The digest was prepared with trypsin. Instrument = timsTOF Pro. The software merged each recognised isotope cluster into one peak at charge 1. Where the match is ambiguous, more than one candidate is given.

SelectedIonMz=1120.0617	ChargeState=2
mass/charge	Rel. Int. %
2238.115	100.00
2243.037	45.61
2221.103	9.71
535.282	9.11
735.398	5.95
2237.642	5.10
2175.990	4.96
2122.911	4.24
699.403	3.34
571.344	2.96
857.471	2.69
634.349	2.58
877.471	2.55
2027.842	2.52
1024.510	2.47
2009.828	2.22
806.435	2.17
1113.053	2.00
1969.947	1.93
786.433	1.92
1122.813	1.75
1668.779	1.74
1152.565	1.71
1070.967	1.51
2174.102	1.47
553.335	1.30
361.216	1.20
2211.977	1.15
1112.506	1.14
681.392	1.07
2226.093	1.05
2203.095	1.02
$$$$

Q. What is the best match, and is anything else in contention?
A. {"GLVSTLQSATEQM[+15.9949]AATVSSSVR": 0.99}

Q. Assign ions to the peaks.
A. 361.216 y3+; 535.282 y5+; 553.335 b6-H2O+; 571.344 b6+; 634.349 y6+; 681.392 b7-H2O+; 699.403 b7+; 735.398 y7+; 786.433 b8+; 806.435 y8+; 857.471 b9+; 877.471 y9+; 1024.510 y10+; 1152.565 y11+; 1668.779 y16+; 1969.947 y19+

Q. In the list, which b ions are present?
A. b6, b7, b8 and b9.

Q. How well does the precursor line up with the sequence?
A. With a calculated m/z of 1120.0654, the error comes to -3.3 ppm.

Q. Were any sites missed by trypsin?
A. It has none.